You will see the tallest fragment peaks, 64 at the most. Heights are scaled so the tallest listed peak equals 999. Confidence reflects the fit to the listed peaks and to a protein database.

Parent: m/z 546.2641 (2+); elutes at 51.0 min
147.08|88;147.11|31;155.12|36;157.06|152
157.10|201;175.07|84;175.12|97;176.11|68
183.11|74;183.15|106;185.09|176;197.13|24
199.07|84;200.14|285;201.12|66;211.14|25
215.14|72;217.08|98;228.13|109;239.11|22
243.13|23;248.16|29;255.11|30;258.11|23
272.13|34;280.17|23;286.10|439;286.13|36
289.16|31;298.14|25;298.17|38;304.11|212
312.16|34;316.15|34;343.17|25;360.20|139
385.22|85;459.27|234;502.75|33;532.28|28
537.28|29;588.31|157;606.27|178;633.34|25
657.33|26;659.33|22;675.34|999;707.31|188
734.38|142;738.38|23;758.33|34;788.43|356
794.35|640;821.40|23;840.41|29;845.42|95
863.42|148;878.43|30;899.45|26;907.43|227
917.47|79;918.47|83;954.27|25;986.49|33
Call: SPISTGEMNR - fairly high, 90%
PTMs: none
Chemical formula: C43H74N14O17S
Precursor mass error: +5.4 ppm
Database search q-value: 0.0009
Measured neutral mass: 1090.514 Da
Fragment assignments:
| m/z | ion |
|---|---|
| 794.35 | y7 |
| 907.43 | y8 |
| 157.10 | a2 |
| 707.31 | y6 |
| 606.27 | y5 |
| 185.09 | b2 |
| 175.12 | y1 |
| 298.17 | b3 |
| 272.13 | y2-NH3 |
| 502.75 | y9(2+) |
| 289.16 | y2 |
| 280.17 | b3-H2O |
Likely co-fragmented peptide: NLETTFHTK [z=2] - y1 147.11, b2 228.13, y2 248.16, y3 385.22, y5 633.34, y6 734.38, y7 863.42

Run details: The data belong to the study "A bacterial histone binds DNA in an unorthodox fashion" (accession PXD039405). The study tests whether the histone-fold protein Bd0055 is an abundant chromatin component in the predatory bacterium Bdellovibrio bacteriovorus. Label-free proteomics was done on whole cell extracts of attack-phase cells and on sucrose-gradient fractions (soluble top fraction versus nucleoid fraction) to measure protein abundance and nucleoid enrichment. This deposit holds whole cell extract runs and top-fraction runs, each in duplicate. Recorded for this sample: organism: Bdellovibrio bacteriovorus; material: cells; extract: whole cell extract; method: Q Exactive, HCD, 120 min gradient. Enzymatic digestion was performed using trypsin. Precursor fragmentation: HCD.